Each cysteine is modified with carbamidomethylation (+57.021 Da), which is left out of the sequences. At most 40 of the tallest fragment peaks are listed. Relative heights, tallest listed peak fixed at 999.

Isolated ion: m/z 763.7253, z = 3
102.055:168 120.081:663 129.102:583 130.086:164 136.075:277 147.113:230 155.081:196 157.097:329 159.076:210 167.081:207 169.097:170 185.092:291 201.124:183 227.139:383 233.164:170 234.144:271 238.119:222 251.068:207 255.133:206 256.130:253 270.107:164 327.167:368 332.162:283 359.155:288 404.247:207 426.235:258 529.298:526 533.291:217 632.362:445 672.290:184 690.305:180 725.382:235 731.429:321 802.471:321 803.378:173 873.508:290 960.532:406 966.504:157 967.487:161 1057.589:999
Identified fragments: y1+ = 147.113, y2+ = 234.144, y4+ = 404.247, y5+ = 533.291, y6+ = 632.362, y7+ = 731.429, y8+ = 802.471, y9+ = 873.508, y10+ = 960.532, y11+ = 1057.589, y11++ = 529.298, b2+ = 159.076, b4+ = 359.155, b7+ = 690.305, y1-H2O+ = 129.102, y1-NH3+ = 130.086, b3-H2O+ = 270.107, internal GV = 157.097, internal PS-H2O = 167.081, internal AP = 169.097, internal PS = 185.092, internal SAP-H2O = 238.119, internal SAP = 256.130, internal APSA = 327.167, internal AIM(ox) = 332.162, internal PSAAV = 426.235, imm E = 102.055
Possible identities:
1. GTEAIM(ox)AIGVDSAPSAAVVEAVSK (99%)
Modified residues: oxidation on M6; Chemical formula: C97H165N25O36S; Calculated mass: 2288.1570 Da; Mass error: -1.3 ppm; Intensity explained: 72%; Cleavages seen: 13 of 23; Species: Chlorella vulgaris

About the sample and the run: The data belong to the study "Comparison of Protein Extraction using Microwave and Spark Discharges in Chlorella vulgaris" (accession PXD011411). Sample source (organism): Chlorella vulgaris. The study compares protein extraction from the green alga Chlorella vulgaris by classical microwave treatment and by a self-developed spark discharge (plasma), and looks at protein modifications to judge which method is gentler. Proteins were recovered from the supernatant and the pellet, processed either directly after treatment or after 2 h incubation on ice. Proteins were proteolysed with trypsin. Measured on Q Exactive (HCD).